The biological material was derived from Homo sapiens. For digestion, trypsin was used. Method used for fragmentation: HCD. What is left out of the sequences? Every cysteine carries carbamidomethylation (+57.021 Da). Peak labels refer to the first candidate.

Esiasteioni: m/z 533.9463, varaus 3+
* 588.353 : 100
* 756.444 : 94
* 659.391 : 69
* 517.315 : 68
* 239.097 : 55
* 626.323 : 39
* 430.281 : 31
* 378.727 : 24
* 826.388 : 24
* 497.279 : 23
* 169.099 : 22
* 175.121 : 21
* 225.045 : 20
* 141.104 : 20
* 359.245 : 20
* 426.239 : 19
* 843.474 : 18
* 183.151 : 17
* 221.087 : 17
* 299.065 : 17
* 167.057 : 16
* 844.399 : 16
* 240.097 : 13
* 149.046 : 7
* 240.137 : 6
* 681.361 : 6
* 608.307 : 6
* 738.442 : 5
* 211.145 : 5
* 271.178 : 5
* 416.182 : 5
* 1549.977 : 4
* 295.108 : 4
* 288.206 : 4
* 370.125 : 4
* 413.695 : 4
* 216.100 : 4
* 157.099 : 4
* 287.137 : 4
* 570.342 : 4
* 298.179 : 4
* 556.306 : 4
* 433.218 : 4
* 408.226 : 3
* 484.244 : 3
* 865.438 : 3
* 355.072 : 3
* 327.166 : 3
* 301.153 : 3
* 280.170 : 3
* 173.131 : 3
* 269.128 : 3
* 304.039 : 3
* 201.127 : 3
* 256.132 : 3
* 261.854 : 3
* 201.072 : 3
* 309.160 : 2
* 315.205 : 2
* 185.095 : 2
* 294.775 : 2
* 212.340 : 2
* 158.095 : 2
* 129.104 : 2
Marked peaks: y_1 175.121, y_2 288.206, y_3 359.245, y_4 430.281, y_5 517.315, y_6 588.353, y_7 659.391, y_8 756.444, y_8 2+ 378.727, y_9 843.474, b_2 211.145, b_3 298.179, b_4 426.239, b_5 497.279, b_6 626.323, b_8 844.399, y_1-NH3 158.095, y_2-NH3 271.178, y_6-H2O 570.342, y_8-H2O 738.442, b_3-H2O 280.170, b_4-H2O 408.226, b_6-H2O 608.307, b_8-H2O 826.388, a_2 183.151, internal PA-CO 141.104, internal SP-CO 157.099, internal PA 169.099, internal LS-CO 173.131, internal SP 185.095, internal LS 201.127, internal SQ 216.100, internal PAA 240.137, internal SPA 256.132, internal SQA-H2O 269.128, internal SQA 287.137, internal AASA 301.153, internal SQAE 416.182
Matches: {"PLSQAEMSPAASAAIR": "99%"}
Theoretical neutral mass: 1598.8086 Da | Precursor mass error: +5.3 ppm | Bonds covered: 14 of 15 | Organism: Homo sapiens